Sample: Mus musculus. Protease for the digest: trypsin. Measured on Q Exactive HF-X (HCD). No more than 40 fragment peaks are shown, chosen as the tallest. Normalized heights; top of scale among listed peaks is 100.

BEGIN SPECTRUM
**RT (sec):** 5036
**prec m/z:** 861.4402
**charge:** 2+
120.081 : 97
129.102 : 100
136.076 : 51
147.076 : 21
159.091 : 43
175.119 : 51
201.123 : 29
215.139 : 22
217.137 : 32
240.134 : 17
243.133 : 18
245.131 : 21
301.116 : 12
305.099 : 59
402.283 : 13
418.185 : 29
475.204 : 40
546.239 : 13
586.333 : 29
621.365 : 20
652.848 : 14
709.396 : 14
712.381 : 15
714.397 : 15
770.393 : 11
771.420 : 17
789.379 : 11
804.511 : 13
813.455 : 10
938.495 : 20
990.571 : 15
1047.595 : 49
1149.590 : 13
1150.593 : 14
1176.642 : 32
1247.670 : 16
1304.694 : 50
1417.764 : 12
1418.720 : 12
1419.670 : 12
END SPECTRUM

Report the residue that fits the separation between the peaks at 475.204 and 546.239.
A gap of 71.035 fits alanine (A), residue mass 71.037.

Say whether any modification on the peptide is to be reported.
Yes. The peptide carries the following: acetylation on the N-terminus.

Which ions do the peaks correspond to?
120.081 (imm F), 175.119 (y1), 217.137 (internal ML-CO), 245.131 (internal ML), 301.116 (internal GGEG), 305.099 (b2), 402.283 (y3), 418.185 (b3), 475.204 (b4), 546.239 (b5), 652.848 (y13^2), 709.396 (y14^2), 804.511 (y7), 990.571 (y9), 1047.595 (y10), 1176.642 (y11), 1247.670 (y12), 1304.694 (y13), 1417.764 (y14)

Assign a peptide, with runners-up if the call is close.
[+42.0106]-MMLGAEGGEGFVVKVR (prob. 0.99)

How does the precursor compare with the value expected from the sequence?
We calculate m/z 861.4393, so the error is +1.0 ppm.